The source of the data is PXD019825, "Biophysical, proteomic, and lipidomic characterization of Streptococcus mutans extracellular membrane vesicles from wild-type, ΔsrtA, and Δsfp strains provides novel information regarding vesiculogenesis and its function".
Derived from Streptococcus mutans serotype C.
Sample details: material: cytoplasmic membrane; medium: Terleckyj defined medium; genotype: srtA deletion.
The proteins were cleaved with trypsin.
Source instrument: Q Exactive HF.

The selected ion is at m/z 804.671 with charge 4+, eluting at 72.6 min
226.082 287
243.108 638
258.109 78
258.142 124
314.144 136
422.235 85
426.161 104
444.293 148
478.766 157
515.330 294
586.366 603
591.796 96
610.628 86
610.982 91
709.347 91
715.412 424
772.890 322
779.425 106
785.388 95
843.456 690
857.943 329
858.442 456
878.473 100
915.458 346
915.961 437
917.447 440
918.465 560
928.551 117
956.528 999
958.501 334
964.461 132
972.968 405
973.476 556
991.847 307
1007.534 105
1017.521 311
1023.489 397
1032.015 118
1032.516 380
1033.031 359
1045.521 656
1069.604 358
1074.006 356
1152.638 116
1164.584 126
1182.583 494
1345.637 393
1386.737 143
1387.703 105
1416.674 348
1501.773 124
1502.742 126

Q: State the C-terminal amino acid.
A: Arginine, i.e. R.

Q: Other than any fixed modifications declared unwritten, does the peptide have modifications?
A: Yes, deamidation on N13.

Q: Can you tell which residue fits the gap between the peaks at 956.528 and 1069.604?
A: Observed difference: 113.076. Matching residue: leucine or isoleucine (L/I). Residue mass: 113.084.

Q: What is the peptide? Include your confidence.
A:
1. NQAYRPLLLTTDN[Deamidated]GIKAYHSDQEAAGLVR 0.98

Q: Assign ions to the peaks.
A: 956.528 (b8), 843.456 (b7), 1045.521 (y10), 243.108 (b2), 586.366 (y6), 973.476 (y18^2 13C), 1182.583 (y11), 858.442 (y16^2 13C), 915.961 (y17^2 13C), 715.412 (y7), 972.968 (y18^2), 1023.489 (y19^2), 1345.637 (y12), 1069.604 (b9), 1074.006 (y20^2), 1416.674 (y13), 915.458 (y17^2), 958.501 (y9), 857.943 (y16^2), 772.890 (y14^2), 1017.521 (b18^2), 991.847 (y27^3), 515.330 (y5), 226.082 (b2-NH3), 478.766 (b8^2), 444.293 (y4), 1386.737 (b12), 314.144 (b3), 964.461 (y18-NH3^2), 1164.584 (y11-H2O), 1501.773 (b13), 1152.638 (b10-H2O), 591.796 (y11^2), 422.235 (b7^2), 258.109 (internal QE)

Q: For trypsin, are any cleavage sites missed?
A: The sequence shows 1: after K16.

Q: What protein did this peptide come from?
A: Glucosyltransferase-I (gtfB, P08987), residues 735 to 763; number of other genes with the same peptide: 1.

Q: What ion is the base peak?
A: The annotation at m/z 956.528 is b8, which stands for the first 8 residues (NQAYRPLL), charge 1+.